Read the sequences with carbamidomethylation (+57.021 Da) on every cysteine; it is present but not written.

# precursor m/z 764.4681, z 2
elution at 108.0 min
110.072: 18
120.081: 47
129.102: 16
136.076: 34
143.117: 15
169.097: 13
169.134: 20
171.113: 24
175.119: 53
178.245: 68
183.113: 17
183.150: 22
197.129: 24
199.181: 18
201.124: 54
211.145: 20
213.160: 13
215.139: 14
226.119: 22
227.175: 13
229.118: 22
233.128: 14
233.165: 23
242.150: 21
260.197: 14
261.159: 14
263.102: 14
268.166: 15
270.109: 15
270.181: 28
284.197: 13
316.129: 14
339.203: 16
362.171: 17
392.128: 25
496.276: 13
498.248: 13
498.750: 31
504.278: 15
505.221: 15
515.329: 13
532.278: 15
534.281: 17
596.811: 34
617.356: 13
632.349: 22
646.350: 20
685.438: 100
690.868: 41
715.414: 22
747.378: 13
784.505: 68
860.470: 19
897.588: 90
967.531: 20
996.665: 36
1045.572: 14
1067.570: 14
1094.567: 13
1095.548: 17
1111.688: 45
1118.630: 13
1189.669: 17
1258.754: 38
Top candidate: LGVFDVLVGINLLR
Estimated confidence: very high, 99%
Molecular formula: C72H122N18O18 | Theoretical neutral mass: 1526.9184 Da | Mass error: +2.1 ppm | Share of listed intensity explained: 37% | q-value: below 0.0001
Assigned peaks:
110.072: 18 ?
120.081: 47 Imm-F
129.102: 16 ?
136.076: 34 ?
143.117: 15 a2
169.097: 13 ?
169.134: 20 ?
171.113: 24 b2
175.119: 53 y1
178.245: 68 ?
183.113: 17 ?
183.150: 22 ?
197.129: 24 ?
199.181: 18 ?
201.124: 54 ?
211.145: 20 ?
213.160: 13 ?
215.139: 14 ?
226.119: 22 ?
227.175: 13 ?
229.118: 22 ?
233.128: 14 ?
233.165: 23 ?
242.150: 21 ?
260.197: 14 ?
261.159: 14 ?
263.102: 14 ?
268.166: 15 ?
270.109: 15 ?
270.181: 28 b3
284.197: 13 ?
316.129: 14 ?
339.203: 16 ?
362.171: 17 int VFD
392.128: 25 ?
496.276: 13 ?
498.248: 13 ?
498.750: 31 ?
504.278: 15 ?
505.221: 15 ?
515.329: 13 y4
532.278: 15 b5
534.281: 17 ?
596.811: 34 ?
617.356: 13 ?
632.349: 22 ?
646.350: 20 ?
685.438: 100 y6
690.868: 41 ?
715.414: 22 ?
747.378: 13 ?
784.505: 68 y7
860.470: 19 ?
897.588: 90 y8
967.531: 20 ?
996.665: 36 y9
1045.572: 14 ?
1067.570: 14 ?
1094.567: 13 ?
1095.548: 17 ?
1111.688: 45 y10
1118.630: 13 ?
1189.669: 17 ?
1258.754: 38 y11

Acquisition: Source organism: Moorella thermoacetica ATCC 39073. Recorded for this sample: strain: ATCC 39073. Proteins were proteolysed with trypsin. Acquisition details: instrument Orbitrap Fusion Lumos, fragmentation HCD.